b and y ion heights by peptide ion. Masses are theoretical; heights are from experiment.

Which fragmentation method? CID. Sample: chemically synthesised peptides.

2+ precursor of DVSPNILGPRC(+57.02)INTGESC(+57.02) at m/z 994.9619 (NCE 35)
302.135|1% <b3+>
395.123|1% <y3+>
399.187|1% <b4+>
452.145|3% <y4+>
513.230|1% <b5+>
525.291|2% <b10++>
553.192|9% <y5+>
597.255|1% <y10++>
605.306|1% <b11++>
625.766|1% <y11++>
626.314|8% <b6+>
667.235|8% <y6+>
682.308|1% <y12++>
718.869|1% <b13++>
739.398|16% <b7+>
769.393|2% <b14++>
780.319|3% <y7+>
795.872|1% <y14++>
796.420|6% <b8+>
797.904|3% <b15++>
844.398|100% <y15++>
862.425|16% <b16++>
887.914|75% <y16++>
893.473|1% <b9+>
905.941|22% <b17++>
937.448|17% <y17++>
940.350|3% <y8+>
1049.574|3% <b10+>
1096.451|1% <y9+>
1193.504|16% <y10+>
1209.604|2% <b11+>
1250.525|52% <y11+>
1322.688|17% <b12+>
1363.609|19% <y12+>
1436.731|9% <b13+>
1476.693|3% <y13+>
1537.779|7% <b14+>
1590.736|1% <y14+>
1594.801|2% <b15+>
1687.789|1% <y15+>
1723.843|6% <b16+>
1774.821|1% <y16+>
1810.875|1% <b17+>

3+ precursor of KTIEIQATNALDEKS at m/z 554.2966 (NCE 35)
172.121|1% <b3++>
182.097|1% <y3++>
230.150|1% <b2+>
234.145|6% <y2+>
236.642|1% <b4++>
239.611|1% <y4++>
293.184|1% <b5++>
296.153|2% <y5++>
331.671|2% <y6++>
343.234|2% <b3+>
357.213|12% <b6++>
363.187|12% <y3+>
388.693|6% <y7++>
392.732|6% <b7++>
439.217|8% <y8++>
443.256|13% <b8++>
472.277|8% <b4+>
478.214|30% <y4+>
500.277|11% <b9++>
535.796|63% <b10++>
538.765|14% <y10++>
585.361|21% <b5+>
591.298|30% <y5+>
592.338|24% <b11++>
595.307|4% <y11++>
649.851|15% <b12++>
659.828|1% <y12++>
662.336|14% <y6+>
713.419|12% <b6+>
714.372|33% <b13++>
716.370|2% <y13++>
766.894|6% <y14++>
776.378|19% <y7+>
778.420|100% <b14++>
784.456|8% <b7+>
877.426|8% <y8+>
885.504|4% <b8+>
948.463|6% <y9+>
999.547|1% <b9+>
1070.584|2% <b10+>
1076.522|1% <y10+>
1183.668|1% <b11+>
1298.695|1% <b12+>
1427.738|1% <b13+>

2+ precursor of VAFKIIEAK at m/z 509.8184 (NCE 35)
147.113|2% <y1+>
171.113|6% <b2+>
218.150|59% <y2+>
318.181|4% <b3+>
336.726|1% <b6++>
347.193|5% <y3+>
351.231|2% <y6++>
401.247|1% <b7++>
424.766|79% <y7++>
446.276|7% <b4+>
460.277|43% <y4+>
460.284|43% <y8++>
559.360|11% <b5+>
573.361|39% <y5+>
672.444|10% <b6+>
701.456|22% <y6+>
801.487|100% <b7+>
848.524|34% <y7+>
872.524|12% <b8+>
919.561|4% <y8+>

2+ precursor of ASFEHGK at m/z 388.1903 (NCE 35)
147.113|3% <y1+>
159.076|28% <b2+>
204.134|11% <y2+>
286.627|1% <b5++>
306.145|2% <b3+>
309.156|61% <y5++>
315.138|1% <b6++>
341.193|14% <y3+>
352.672|88% <y6++>
435.187|5% <b4+>
470.236|27% <y4+>
572.246|12% <b5+>
617.304|100% <y5+>
629.268|6% <b6+>
704.336|16% <y6+>

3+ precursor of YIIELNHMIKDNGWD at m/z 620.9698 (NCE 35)
277.155|6% <b2+>
320.124|1% <y2+>
377.146|1% <y3+>
390.239|2% <b3+>
424.201|1% <y7++>
442.237|1% <b7++>
491.188|3% <y4+>
519.281|3% <b4+>
558.251|2% <y9++>
564.299|4% <b9++>
606.215|5% <y5+>
615.272|1% <y10++>
632.365|1% <b5+>
671.814|4% <y11++>
685.860|1% <b11++>
734.310|2% <y6+>
736.335|11% <y12++>
746.408|1% <b6+>
771.393|2% <b13++>
792.877|100% <y13++>
847.394|2% <y7+>
849.419|5% <y14++>
864.432|14% <b14++>
883.467|1% <b7+>
978.435|1% <y8+>
1014.508|1% <b8+>
1115.494|1% <y9+>
1127.592|3% <b9+>
1229.537|1% <y10+>

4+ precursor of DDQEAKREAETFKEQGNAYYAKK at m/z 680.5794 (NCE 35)
231.061|4% <b2+>
255.158|1% <y4++>
275.208|8% <y2+>
286.489|2% <y7+++>
305.496|1% <y8+++>
324.818|1% <b8+++>
336.689|2% <y5++>
344.151|1% <b6++>
346.245|9% <y3+>
348.182|1% <y9+++>
359.120|10% <b3+>
372.208|2% <y6++>
391.196|1% <y10+++>
391.511|1% <b10+++>
422.201|10% <b7++>
429.229|6% <y7++>
457.740|7% <y8++>
474.216|4% <b12+++>
486.723|9% <b8++>
488.162|12% <b4+>
509.308|29% <y4+>
516.600|5% <y13+++>
516.914|8% <b13+++>
521.769|5% <y9++>
522.241|11% <b9++>
559.199|12% <b5+>
559.929|16% <b14+++>
583.293|12% <y15+++>
586.291|31% <y10++>
586.763|31% <b10++>
602.615|20% <b15+++>
637.286|19% <b11++>
650.338|18% <y11++>
659.636|30% <b17+++>
672.372|56% <y5+>
687.294|2% <b6+>
710.821|37% <b12++>
721.039|32% <y18+++>
723.872|29% <y12++>
737.670|22% <b19+++>
743.409|36% <y6+>
744.718|79% <y19+++>
774.396|54% <y13++>
774.868|54% <b13++>
787.733|100% <y20+++>
792.024|24% <b20+++>
815.703|39% <b21+++>
830.419|71% <y21+++>
838.918|32% <y14++>
839.389|46% <b14++>
843.396|7% <b7+>
857.452|23% <y7+>
858.402|71% <b22+++>
874.436|25% <y15++>
903.419|16% <b15++>
914.473|43% <y8+>
931.929|10% <b16++>
938.957|11% <y16++>
972.438|3% <b8+>
988.951|11% <b17++>
1024.469|21% <b18++>
1042.532|6% <y9+>
1043.475|16% <b9+>
1106.001|35% <b19++>
1116.574|4% <y19++>
1171.574|10% <y10+>
1172.518|10% <b10+>
1181.095|1% <y20++>
1187.533|33% <b20++>
1223.051|88% <b21++>
1273.566|2% <b11+>
1287.099|1% <b22++>
1299.669|1% <y11+>
1302.638|1% <y22++>
1420.634|2% <b12+>
1548.729|1% <b13+>
1677.771|1% <b14+>
1805.830|1% <b15+>

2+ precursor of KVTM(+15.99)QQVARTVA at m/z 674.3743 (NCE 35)
228.171|3% <b2+>
290.171|1% <y3+>
329.218|3% <b3+>
416.223|2% <b7++>
436.751|1% <y8++>
446.272|9% <y4+>
451.742|1% <b8++>
476.254|3% <b4+>
510.269|2% <y9++>
517.309|13% <y5+>
529.792|17% <b9++>
560.793|2% <y10++>
580.316|23% <b10++>
604.312|4% <b5+>
610.327|10% <y11++>
616.378|29% <y6+>
629.850|100% <b11++>
732.371|4% <b6+>
744.436|8% <y7+>
831.439|10% <b7+>
872.495|10% <y8+>
902.476|7% <b8+>
1019.530|6% <y9+>
1058.578|3% <b9+>
1120.578|18% <y10+>
1159.625|1% <b10+>
1219.646|9% <y11+>
1258.694|1% <b11+>

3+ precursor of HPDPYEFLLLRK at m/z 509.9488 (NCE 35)
147.113|1% <y1+>
208.653|1% <y3++>
224.103|1% <b4++>
235.119|7% <b2+>
265.195|3% <y4++>
303.214|3% <y2+>
305.635|1% <b5++>
321.737|3% <y5++>
350.146|4% <b3+>
370.156|1% <b6++>
395.271|15% <y6++>
416.298|14% <y3+>
443.690|4% <b7++>
447.199|3% <b4+>
459.792|2% <y7++>
529.382|26% <y4+>
541.324|1% <y8++>
556.774|1% <b9++>
589.850|42% <y9++>
610.262|4% <b5+>
642.466|13% <y5+>
647.364|9% <y10++>
691.367|9% <b11++>
695.890|100% <y11++>
739.305|15% <b6+>
789.535|6% <y6+>
886.373|12% <b7+>
918.577|2% <y7+>
999.457|4% <b8+>
1081.641|1% <y8+>
1112.541|1% <b9+>
1178.693|1% <y9+>
1225.625|1% <b10+>